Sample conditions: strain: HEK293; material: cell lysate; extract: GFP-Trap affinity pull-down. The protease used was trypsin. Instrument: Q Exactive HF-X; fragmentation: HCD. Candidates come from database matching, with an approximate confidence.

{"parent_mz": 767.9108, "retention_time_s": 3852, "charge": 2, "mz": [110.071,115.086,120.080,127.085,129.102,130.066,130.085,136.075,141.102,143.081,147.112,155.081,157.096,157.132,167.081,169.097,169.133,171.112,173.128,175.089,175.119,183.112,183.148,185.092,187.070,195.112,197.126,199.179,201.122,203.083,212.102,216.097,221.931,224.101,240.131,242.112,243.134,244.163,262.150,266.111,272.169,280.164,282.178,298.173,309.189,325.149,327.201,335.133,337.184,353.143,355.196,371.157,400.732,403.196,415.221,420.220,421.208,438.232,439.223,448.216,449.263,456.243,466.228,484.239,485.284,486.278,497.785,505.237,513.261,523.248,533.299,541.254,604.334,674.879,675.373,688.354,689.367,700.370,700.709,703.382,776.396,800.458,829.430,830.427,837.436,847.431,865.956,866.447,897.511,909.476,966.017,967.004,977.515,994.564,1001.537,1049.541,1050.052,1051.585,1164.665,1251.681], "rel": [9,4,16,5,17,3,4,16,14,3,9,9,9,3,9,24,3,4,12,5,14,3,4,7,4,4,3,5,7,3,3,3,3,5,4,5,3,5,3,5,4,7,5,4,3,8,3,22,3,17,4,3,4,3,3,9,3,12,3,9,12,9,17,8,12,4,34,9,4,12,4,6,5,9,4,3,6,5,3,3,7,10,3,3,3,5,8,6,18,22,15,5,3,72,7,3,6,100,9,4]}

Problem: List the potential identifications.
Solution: EGPSLGPPPVASALSR (prob. 0.99)

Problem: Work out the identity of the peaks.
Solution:
  127.09 internal-GP-CO
  155.08 internal-GP
  157.10 internal-PS-CO
  167.08 internal-PS-H2O
  169.13 internal-PV-CO
  171.11 internal-LG
  173.13 internal-SL-CO
  175.12 y1
  183.11 internal-SL-H2O
  185.09 internal-PS
  187.07 b2
  195.11 internal-PP
  197.13 internal-PV
  201.12 internal-SL
  224.10 internal-GPS-H2O
  242.11 internal-GPS
  262.15 y2
  266.11 b3-H2O
  280.16 internal-PSL-H2O
  298.17 internal-PSL
  353.14 b4-H2O
  355.20 internal-GPSL
  371.16 b4
  400.73 y8^2
  449.26 y9^2
  456.24 a5
  466.23 b5-H2O
  484.24 b5
  497.79 y10^2
  513.26 a6
  523.25 b6-H2O
  533.30 y5
  541.25 b6
  604.33 y6
  674.88 y14^2
  703.38 y15^2
  800.46 y8
  897.51 y9
  994.56 y10
  1051.59 y11
  1164.67 y12
  1251.68 y13

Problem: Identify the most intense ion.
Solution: What appears at m/z 1051.585 is y11, namely the last 11 residues (GPPPVASALSR), charge 1+.